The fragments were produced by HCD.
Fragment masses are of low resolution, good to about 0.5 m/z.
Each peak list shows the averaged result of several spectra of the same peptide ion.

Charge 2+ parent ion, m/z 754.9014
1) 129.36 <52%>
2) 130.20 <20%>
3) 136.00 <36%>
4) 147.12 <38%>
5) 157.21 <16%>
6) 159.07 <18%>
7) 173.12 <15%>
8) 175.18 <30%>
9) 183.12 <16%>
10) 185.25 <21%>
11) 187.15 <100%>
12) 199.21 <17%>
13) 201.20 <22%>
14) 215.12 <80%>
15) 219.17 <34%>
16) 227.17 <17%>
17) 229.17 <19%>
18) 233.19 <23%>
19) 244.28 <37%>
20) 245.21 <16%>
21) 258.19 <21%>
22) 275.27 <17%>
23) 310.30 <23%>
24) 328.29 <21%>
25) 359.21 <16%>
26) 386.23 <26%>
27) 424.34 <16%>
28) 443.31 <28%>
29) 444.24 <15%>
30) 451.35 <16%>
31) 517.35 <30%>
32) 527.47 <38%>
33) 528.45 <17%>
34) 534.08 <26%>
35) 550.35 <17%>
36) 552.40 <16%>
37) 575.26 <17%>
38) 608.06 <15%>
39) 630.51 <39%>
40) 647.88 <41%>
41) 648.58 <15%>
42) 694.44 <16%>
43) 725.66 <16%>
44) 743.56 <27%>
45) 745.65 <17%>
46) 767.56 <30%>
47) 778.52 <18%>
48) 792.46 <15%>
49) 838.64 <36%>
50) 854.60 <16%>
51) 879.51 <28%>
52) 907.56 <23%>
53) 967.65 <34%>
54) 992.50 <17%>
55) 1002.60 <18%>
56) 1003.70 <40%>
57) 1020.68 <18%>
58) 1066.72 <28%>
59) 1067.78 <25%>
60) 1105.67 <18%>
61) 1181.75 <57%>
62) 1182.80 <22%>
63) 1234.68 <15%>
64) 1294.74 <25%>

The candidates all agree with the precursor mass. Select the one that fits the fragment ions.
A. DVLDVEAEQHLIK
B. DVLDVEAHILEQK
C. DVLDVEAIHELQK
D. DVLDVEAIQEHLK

The peptide is DVLDVEAHILEQK (B).

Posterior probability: 99%
Labelled peaks: 147.12 (y1+) | 187.15 (a2+) | 215.12 (b2+) | 275.27 (y2+) | 310.30 (b3-H2O+) | 328.29 (b3+) | 443.31 (b4+) | 517.35 (y4+) | 534.08 (y9++) | 630.51 (y5+) | 647.88 (y11++) | 767.56 (y6+) | 838.64 (y7+) | 879.51 (b8+) | 967.65 (y8+) | 992.50 (b9+) | 1066.72 (y9+) | 1105.67 (b10+) | 1181.75 (y10+) | 1182.80 (y10+ 13C) | 1234.68 (b11+) | 1294.74 (y11+)